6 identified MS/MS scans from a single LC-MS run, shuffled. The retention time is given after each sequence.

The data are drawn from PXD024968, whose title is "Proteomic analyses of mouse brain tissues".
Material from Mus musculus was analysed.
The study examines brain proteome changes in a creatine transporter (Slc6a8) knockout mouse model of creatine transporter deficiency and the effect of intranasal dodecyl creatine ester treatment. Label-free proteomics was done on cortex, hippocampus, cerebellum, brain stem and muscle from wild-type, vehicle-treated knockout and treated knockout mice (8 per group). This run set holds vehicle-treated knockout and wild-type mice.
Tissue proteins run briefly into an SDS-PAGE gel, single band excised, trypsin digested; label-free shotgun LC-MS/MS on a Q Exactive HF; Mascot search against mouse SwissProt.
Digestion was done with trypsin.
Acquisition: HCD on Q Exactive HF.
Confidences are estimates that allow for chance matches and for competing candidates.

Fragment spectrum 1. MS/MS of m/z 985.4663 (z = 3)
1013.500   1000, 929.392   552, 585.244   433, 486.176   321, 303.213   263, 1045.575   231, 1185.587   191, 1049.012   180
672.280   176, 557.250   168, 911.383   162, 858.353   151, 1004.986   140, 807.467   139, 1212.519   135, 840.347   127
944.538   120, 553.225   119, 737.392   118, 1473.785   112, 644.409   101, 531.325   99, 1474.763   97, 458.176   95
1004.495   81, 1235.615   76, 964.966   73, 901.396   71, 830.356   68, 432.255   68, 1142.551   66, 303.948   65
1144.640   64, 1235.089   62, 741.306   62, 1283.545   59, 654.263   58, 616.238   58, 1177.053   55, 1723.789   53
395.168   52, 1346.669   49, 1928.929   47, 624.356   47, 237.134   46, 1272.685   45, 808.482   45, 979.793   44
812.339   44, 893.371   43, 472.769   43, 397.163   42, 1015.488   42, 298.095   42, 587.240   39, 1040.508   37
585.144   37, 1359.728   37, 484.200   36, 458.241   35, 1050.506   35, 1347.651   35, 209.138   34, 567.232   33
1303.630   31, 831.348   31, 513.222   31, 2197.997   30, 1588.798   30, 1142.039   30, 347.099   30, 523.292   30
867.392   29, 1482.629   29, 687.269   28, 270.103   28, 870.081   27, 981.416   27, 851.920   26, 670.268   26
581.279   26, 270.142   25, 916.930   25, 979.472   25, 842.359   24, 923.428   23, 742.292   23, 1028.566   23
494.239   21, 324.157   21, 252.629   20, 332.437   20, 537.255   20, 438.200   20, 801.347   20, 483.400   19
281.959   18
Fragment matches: 303.213 = y2 +KR, 432.255 = y3 +E, 531.325 = y4 +V, 644.409 = y5 +I, 807.467 = y6 +Y, 944.538 = y7 +H, 472.769 = y7 2+, 1045.575 = y8 +T, 523.292 = y8 2+, 1144.640 = y9 +V, 1272.685 = y10 +Q, 1359.728 = y11 +S, 1473.785 = y13 +GG, 737.392 = y13 2+, 1588.798 = y14 +D, 851.920 = y15 2+ +N, 1928.929 = y17 +PE, 964.966 = y17 2+, 1013.500 = y18 2+ +P, 1049.012 = y19 2+ +A, 1142.039 = y20 2+ +W, 1185.587 = y21 2+ +S, 1235.089 = y22 2+ +V, 1303.630 = y23 2+ +H, 486.176 = b4, 585.244 = b5 +V, 672.280 = b6 +S, 858.353 = b7 +W, 929.392 = b8 +A, 741.306 = b13 2+, 1212.519 = b22 2+, 1028.566 = y8-NH3, 1004.495 = y18-H2O 2+, 1004.986 = y18-NH3 2+, 1040.508 = y19-NH3 2+, 1177.053 = y21-NH3 2+, 567.232 = b5-H2O, 654.263 = b6-H2O, 840.347 = b7-H2O, 911.383 = b8-H2O, 557.250 = a5, 830.356 = a7, 901.396 = a8, 979.472 = p-H2O 3+, 979.793 = p-NH3 3+, 209.138 = internal HV-CO, 237.134 = internal HV, 270.103 = internal C(cam)H-CO, 298.095 = internal C(cam)H, 397.163 = internal C(cam)HV, 438.200 = internal PPEN, 553.225 = internal PPEND
Interpretation: TSC(cam)HVSWAPPENDGGSQVTHYIVEKR (almost certain)
tR = 43.2 min

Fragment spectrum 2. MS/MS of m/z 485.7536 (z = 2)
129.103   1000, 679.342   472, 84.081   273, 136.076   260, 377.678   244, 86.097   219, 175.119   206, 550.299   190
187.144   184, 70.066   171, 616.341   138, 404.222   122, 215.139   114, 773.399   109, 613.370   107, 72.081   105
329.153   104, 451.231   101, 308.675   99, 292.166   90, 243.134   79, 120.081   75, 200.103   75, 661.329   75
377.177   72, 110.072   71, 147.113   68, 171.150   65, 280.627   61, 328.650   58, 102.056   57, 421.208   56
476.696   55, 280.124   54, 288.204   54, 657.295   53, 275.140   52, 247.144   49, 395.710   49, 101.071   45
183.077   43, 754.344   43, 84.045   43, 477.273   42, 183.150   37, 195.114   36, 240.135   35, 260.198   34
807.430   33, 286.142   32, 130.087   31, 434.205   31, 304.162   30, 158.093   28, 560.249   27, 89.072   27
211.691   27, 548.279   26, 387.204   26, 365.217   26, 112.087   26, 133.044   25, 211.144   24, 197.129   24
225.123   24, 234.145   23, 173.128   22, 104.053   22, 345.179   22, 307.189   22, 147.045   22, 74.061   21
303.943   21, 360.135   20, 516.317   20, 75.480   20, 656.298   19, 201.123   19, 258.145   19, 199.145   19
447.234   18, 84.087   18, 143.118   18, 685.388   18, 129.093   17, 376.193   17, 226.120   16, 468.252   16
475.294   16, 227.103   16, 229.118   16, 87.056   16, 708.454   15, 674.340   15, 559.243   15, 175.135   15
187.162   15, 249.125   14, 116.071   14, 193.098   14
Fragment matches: 175.119 = y1 +R, 304.162 = y2 +E, 451.231 = y3 +F, 550.299 = y4 +V, 679.342 = y5 +E, 807.430 = y6 +K, 404.222 = y6 2+, 292.166 = b2 +YK, 421.208 = b3 +E, 158.093 = y1-NH3, 434.205 = y3-NH3, 661.329 = y5-H2O, 395.710 = y6-NH3 2+, 275.140 = b2-NH3, 72.081 = immonium V, 84.045 = immonium E-H2O, 84.081 = immonium K-NH3, 102.056 = immonium E, 112.087 = immonium R-NH3, 120.081 = immonium F, 136.076 = immonium Y
Interpretation: YKEVFER (almost certain)
tR = 21.0 min

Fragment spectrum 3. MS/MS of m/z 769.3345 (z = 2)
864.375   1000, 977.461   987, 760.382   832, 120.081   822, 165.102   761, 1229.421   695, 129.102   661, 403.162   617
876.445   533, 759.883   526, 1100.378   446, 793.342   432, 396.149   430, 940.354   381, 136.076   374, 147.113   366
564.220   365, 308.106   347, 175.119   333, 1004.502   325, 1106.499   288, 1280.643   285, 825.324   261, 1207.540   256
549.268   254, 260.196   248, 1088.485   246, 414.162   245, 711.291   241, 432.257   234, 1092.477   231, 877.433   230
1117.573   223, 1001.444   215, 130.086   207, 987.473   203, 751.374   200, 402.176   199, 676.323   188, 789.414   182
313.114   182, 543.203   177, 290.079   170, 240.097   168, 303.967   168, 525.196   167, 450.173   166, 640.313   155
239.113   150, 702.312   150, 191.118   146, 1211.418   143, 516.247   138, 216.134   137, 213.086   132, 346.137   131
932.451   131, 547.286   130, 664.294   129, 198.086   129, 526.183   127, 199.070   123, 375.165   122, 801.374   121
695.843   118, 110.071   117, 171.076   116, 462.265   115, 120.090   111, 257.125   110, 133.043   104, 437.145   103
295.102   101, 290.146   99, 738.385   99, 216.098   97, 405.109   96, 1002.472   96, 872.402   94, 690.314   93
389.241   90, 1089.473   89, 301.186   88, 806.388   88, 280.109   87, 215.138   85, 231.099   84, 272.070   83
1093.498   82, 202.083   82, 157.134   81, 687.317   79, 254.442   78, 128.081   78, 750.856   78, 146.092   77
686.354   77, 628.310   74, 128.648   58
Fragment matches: 147.113 = y1 +K, 260.196 = y2 +I, 389.241 = y3 +E, 549.268 = y4 +C(cam), 664.294 = y5 +D, 793.342 = y6 +E, 864.375 = y7 +A, 977.461 = y8 +L, 1106.499 = y9 +E, 1207.540 = y10 +T, 129.102 = y1-H2O, 130.086 = y1-NH3, 1088.485 = y9-H2O, 1089.473 = y9-NH3, 199.070 = b2-H2O, 313.114 = b3-H2O, 414.162 = b4-H2O, 543.203 = b5-H2O, 403.162 = internal C(cam)EI, 405.109 = internal EDC(cam), 133.043 = immonium C(cam)
Interpretation: ESNTELAEDC(cam)EIK (almost certain)
Probable second peptide in the scan: FC(cam)EC(cam)DNFNC(cam)DR (2+), giving 175.119 = y1, 290.146 = y2, 308.106 = b2, 437.145 = b3, 450.173 = y3, 564.220 = y4, 825.324 = y6, 940.354 = y7, 1100.378 = y8, 1229.421 = y9
tR = 33.7 min

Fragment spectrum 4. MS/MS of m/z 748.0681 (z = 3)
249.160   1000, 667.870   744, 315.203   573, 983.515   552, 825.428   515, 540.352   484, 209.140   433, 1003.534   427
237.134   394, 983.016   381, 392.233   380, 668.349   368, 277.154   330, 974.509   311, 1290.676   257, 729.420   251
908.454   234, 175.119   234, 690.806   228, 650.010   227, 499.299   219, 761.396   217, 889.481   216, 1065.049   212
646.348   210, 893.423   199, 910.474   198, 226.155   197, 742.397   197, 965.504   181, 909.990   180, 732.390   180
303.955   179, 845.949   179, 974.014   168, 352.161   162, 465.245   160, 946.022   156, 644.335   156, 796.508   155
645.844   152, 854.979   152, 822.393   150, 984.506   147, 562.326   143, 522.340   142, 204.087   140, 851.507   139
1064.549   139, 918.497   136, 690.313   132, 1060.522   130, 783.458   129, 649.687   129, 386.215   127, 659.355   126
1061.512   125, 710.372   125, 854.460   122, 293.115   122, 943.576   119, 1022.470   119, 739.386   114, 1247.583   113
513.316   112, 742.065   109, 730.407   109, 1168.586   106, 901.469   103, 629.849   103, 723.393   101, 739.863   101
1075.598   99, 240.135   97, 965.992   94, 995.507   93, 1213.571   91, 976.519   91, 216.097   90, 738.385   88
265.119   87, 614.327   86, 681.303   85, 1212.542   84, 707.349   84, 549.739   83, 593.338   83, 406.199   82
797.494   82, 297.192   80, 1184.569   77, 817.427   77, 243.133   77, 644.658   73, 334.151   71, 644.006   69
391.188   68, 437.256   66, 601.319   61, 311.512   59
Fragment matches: 175.119 = y1 +R, 513.316 = y4 +PIQ, 783.458 = y7 +GGR, 392.233 = y7 2+, 667.870 = y12 2+, 732.390 = y13 2+ +E, 825.428 = y14 2+ +W, 889.481 = y15 2+ +K, 946.022 = y16 2+ +L, 1003.534 = y17 2+ +D, 237.134 = b2 +HV, 352.161 = b3 +D, 465.245 = b4 +L, 593.338 = b5 +K, 908.454 = b7 +WE, 995.507 = y9-NH3, 659.355 = y12-NH3 2+, 723.393 = y13-H2O 2+, 334.151 = b3-H2O, 209.140 = a2, 742.065 = p-H2O 3+, 742.397 = p-NH3 3+
Interpretation: HVDLKWEPPKNDGGRPIQR (almost certain)
tR = 28.5 min

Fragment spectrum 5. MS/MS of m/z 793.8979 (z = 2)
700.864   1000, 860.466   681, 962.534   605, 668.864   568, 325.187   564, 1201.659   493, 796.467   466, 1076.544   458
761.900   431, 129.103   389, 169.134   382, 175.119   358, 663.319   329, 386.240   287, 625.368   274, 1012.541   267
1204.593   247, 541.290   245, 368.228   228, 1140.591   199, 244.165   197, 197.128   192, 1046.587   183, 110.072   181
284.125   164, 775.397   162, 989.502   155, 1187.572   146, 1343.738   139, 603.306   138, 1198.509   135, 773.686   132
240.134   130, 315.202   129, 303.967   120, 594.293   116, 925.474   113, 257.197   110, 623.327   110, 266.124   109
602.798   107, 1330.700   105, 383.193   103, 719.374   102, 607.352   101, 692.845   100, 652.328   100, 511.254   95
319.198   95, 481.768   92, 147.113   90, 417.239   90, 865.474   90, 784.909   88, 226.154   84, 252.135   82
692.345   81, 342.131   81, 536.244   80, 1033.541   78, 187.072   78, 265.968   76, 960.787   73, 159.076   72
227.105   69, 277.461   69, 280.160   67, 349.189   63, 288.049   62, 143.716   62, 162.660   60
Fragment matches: 175.119 = y1 +R, 536.244 = y4 +M(ox)VD, 860.466 = y7 +PVK, 989.502 = y8 +E, 1076.544 = y9 +S, 1204.593 = y10 +Q, 602.798 = y10 2+, 652.328 = y11 2+ +V, 700.864 = y12 2+ +P, 187.072 = b2 +GE, 284.125 = b3 +P, 383.193 = b4 +V, 511.254 = b5 +Q, 796.467 = y7-CH4SO, 1012.541 = y9-CH4SO, 1187.572 = y10-NH3, 594.293 = y10-NH3 2+, 668.864 = y12-CH4SO 2+, 692.345 = y12-NH3 2+, 1033.541 = b10-H2O, 159.076 = a2, 761.900 = p-CH4SO 2+, 325.187 = internal PVQ, 692.845 = y12-NH3 2+ isotope
Interpretation: GEPVQSEPVKM(ox)VDR (almost certain)
tR = 20.7 min

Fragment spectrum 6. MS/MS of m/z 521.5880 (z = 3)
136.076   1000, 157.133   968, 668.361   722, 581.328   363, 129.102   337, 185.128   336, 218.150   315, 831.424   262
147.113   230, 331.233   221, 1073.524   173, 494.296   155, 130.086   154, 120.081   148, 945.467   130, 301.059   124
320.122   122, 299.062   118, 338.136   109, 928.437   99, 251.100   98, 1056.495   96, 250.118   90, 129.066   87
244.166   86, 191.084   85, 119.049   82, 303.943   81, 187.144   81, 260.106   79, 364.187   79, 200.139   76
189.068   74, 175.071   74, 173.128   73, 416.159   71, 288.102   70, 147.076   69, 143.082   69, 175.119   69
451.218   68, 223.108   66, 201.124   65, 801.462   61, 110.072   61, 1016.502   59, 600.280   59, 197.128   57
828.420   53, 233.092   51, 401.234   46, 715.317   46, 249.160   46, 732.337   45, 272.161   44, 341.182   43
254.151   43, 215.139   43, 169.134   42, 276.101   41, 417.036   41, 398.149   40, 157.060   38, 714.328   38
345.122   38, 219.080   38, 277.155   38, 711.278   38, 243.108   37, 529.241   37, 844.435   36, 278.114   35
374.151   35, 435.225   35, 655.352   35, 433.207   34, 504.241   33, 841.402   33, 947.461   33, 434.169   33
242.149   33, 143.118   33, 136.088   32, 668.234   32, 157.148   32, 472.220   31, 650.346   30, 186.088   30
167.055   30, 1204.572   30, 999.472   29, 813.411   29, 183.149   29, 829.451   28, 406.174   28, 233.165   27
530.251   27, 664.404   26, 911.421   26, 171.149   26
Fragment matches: 147.113 = y1 +K, 218.150 = y2 +A, 331.233 = y3 +L, 494.296 = y4 +Y, 581.328 = y5 +S, 668.361 = y6 +S, 831.424 = y7 +Y, 945.467 = y8 +N, 1016.502 = y9 +A, 1073.524 = y10 +G, 1204.572 = y11 +M, 185.128 = b2 +AL, 272.161 = b3 +S, 732.337 = b8, 129.102 = y1-H2O, 130.086 = y1-NH3, 200.139 = y2-H2O, 201.124 = y2-NH3, 650.346 = y6-H2O, 813.411 = y7-H2O, 928.437 = y8-NH3, 999.472 = y9-NH3, 1056.495 = y10-NH3, 254.151 = b3-H2O, 341.182 = b4-H2O, 472.220 = b5-H2O, 529.241 = b6-H2O, 600.280 = b7-H2O, 714.328 = b8-H2O, 157.133 = a2, 244.166 = a3, 129.066 = internal GA, 147.076 = internal SS-CO, 157.060 = internal SS-H2O, 175.071 = internal SS, 186.088 = internal AN, 189.068 = internal MG, 191.084 = internal SM-CO, 219.080 = internal SM, 223.108 = internal YS-CO, 233.092 = internal YS-H2O, 243.108 = internal GAN, 249.160 = internal YL-CO, 250.118 = internal NY-CO, 251.100 = internal YS, 260.106 = internal MGA, 276.101 = internal SMG, 277.155 = internal YL, 278.114 = internal NY, 320.122 = internal YSS-H2O, 338.136 = internal YSS, 364.187 = internal SYL, 374.151 = internal MGAN, 406.174 = internal GANY, 435.225 = internal SYLA, 451.218 = internal SSYL, 136.076 = immonium Y
Interpretation: ALSSMGANYSSYLAK (almost certain)
tR = 54.5 min